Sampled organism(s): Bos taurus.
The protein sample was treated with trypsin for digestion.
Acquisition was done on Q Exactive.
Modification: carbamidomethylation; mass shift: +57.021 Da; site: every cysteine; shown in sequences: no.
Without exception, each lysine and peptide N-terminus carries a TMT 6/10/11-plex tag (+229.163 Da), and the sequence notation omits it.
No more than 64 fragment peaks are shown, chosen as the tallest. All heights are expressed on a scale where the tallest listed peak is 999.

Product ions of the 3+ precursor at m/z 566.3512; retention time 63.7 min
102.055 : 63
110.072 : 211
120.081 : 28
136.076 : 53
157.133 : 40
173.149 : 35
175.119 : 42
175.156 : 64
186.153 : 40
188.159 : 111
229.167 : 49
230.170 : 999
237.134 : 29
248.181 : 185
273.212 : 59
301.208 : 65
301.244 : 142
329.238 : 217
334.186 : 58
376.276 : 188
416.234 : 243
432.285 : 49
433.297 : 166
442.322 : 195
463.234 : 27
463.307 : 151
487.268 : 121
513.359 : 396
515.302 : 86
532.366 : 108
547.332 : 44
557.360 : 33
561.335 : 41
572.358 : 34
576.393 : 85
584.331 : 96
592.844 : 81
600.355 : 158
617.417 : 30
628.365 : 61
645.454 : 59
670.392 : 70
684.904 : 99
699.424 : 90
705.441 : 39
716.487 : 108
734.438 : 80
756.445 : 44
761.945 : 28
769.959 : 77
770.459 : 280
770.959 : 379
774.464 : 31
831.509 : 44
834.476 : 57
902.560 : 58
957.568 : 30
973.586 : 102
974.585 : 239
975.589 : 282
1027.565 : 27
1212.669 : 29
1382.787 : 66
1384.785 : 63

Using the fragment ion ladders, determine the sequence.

The precursor ion at m/z 566.3512 carries charge 3+, so its neutral mass is 1696.032 Da.

The y series is read from the C-terminus and starts from water plus a proton (19.018):
y1 376.276: +357.258 = K(+229.16)
y2 463.307: +87.031 = S
y3 576.393: +113.086 = L/I
y4 705.441: +129.048 = E
y5 834.476: +129.035 = E
Between the last y ion and the whole peptide (MH+): 862.56 = an unread stretch

b series, reading in from the N-terminus, initial value a proton (1.007):
b1 329.238: +328.231 = V with the terminal +229.16
b2 442.322: +113.084 = L/I
b3 513.359: +71.037 = A

Joining the ladders at b 513.359 and y 834.476: 350.21 = an unread stretch

Putting the steps together: VLA[350.21]EELSK. This is not a full sequence. Any L could be I.

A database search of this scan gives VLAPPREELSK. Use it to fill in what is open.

Gap 350.21 -> PPR (350.207)
Calculated mass 1696.029 Da; observed 1696.032 Da.

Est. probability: 99%
Labelled peaks: 376.276 -> y_1, 463.307 -> y_2, 576.393 -> y_3, 705.441 -> y_4, 834.476 -> y_5, 592.844 -> y_8++, 628.365 -> y_9++, 684.904 -> y_10++, 329.238 -> b_1, 442.322 -> b_2, 513.359 -> b_3, 432.285 -> b_6++, 561.335 -> b_8++, 584.331 -> y_8-NH3++, 975.589 -> b_7-NH3, 301.244 -> a_1, 102.055 -> imm E, 230.170 -> whole tag